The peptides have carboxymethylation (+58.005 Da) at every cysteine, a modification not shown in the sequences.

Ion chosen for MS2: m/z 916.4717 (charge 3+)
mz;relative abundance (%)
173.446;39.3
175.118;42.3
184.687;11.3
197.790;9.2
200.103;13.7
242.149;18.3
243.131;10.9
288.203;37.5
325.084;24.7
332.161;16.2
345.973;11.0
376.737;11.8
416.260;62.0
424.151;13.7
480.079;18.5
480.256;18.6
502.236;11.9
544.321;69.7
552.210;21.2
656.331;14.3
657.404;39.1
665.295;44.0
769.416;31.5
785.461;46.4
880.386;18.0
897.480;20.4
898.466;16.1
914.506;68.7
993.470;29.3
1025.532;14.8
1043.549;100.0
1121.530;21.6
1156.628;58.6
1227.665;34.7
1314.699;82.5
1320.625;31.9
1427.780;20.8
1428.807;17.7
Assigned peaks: [(175.118, "y1"), (200.103, "int QA"), (242.149, "int QL"), (288.203, "y2"), (325.084, "b2"), (416.260, "y3"), (424.151, "b3"), (502.236, "int CVQL"), (544.321, "y4"), (552.210, "b4"), (657.404, "y5"), (665.295, "b5"), (769.416, "y13-18^2+"), (785.461, "y6"), (880.386, "b7"), (897.480, "y7-17"), (914.506, "y7"), (993.470, "b8"), (1025.532, "y8-18"), (1043.549, "y8"), (1121.530, "b9"), (1156.628, "y9"), (1227.665, "y10"), (1314.699, "y11"), (1320.625, "b11"), (1427.780, "y12")]
First choice: YCVQLSQIQAQISALEEQLQQIR
Estimated probability: 0.99
Could also be: nothing close
Modified residues: only the fixed ones
Calculated mass: 2746.3960 Da
Species: Homo sapiens
Measured neutral mass: 2746.393 Da

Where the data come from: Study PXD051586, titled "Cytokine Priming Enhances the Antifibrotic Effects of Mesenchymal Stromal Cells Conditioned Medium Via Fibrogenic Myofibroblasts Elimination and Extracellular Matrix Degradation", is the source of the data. The sample was sourced from Homo sapiens. Cleaved with trypsin. Data acquired on Orbitrap Fusion.